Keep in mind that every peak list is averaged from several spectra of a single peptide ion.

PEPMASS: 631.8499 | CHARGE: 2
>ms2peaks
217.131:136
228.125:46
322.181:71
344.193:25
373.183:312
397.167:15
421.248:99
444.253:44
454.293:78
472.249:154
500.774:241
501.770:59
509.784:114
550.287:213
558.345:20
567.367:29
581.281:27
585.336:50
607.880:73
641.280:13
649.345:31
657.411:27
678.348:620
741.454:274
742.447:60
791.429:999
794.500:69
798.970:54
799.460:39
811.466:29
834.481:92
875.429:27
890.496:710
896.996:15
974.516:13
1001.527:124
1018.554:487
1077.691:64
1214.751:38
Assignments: 217.13 (a2+); 322.18 (y2+); 373.18 (b3+); 421.25 (y3+); 444.25 (a4+); 454.29 (internal LQVI); 472.25 (b4+); 500.77 (y8-H2O++); 509.78 (y8++); 550.29 (y4+); 585.34 (b5+); 678.35 (y5+); 791.43 (y6+); 890.50 (y7+); 1001.53 (y8-NH3+); 1018.55 (y8+)
Sequence: MLQVIQEVFR
Certainty: 0.99
Molecular formula: C57H95N15O15S; Explained intensity: 80%; Cleavages seen: 7 of 9; Source protein: Sucrose-phosphate synthase (SPS, P31927); Species: Zea mays

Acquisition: Taxonomy: Zea mays. Fragmentation was carried out by CID.